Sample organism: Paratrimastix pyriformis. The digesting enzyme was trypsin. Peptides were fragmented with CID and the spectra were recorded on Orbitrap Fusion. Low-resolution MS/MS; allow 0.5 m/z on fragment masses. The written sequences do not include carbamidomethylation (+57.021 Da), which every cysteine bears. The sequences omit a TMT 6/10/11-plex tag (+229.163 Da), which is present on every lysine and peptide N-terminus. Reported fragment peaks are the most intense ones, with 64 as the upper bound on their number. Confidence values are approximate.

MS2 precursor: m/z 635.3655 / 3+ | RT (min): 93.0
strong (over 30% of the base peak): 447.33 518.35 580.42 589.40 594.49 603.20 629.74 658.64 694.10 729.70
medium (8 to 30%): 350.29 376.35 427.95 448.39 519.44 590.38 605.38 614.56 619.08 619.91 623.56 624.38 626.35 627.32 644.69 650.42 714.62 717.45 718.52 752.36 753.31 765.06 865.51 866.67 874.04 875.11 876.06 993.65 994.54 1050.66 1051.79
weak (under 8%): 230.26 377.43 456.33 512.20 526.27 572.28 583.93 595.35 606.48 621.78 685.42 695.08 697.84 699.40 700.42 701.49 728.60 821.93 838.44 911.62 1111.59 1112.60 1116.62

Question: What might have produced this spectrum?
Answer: FVEFIQGHQAAAK, high, 99%

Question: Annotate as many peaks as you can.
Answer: 376.35 y1, 377.43 y1 M+1, 427.95 y6++, 447.33 y2, 448.39 y2 M+1, 456.33 y7++, 518.35 y3, 519.44 y3 M+1, 572.28 y4-NH3, 589.40 y4, 590.38 y4 M+1, 594.49 b8++, 605.38 b3, 606.48 b3 M+1, 629.74 prec-H2O+++, 650.42 y10++, 658.64 b9++, 694.10 b10++, 699.40 y5-H2O, 700.42 y5-NH3, 717.45 y5, 718.52 y5 M+1, 729.70 b11++, 752.36 b4, 765.06 b12++, 865.51 b5, 911.62 y7, 993.65 b6, 1050.66 b7, 1051.79 b7 M+1

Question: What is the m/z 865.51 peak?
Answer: The annotation at m/z 865.51 is b5, which stands for the first 5 residues (FVEFI), charge 1+.

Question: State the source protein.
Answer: NADPH-dependent oxidoreductase (PAPYR_896, A0ABQ8UXJ1), residues 188 to 200.

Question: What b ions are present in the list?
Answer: b3, b4, b5, b6, b7, b8, b9, b10, b11 and b12.

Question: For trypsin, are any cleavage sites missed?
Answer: None present.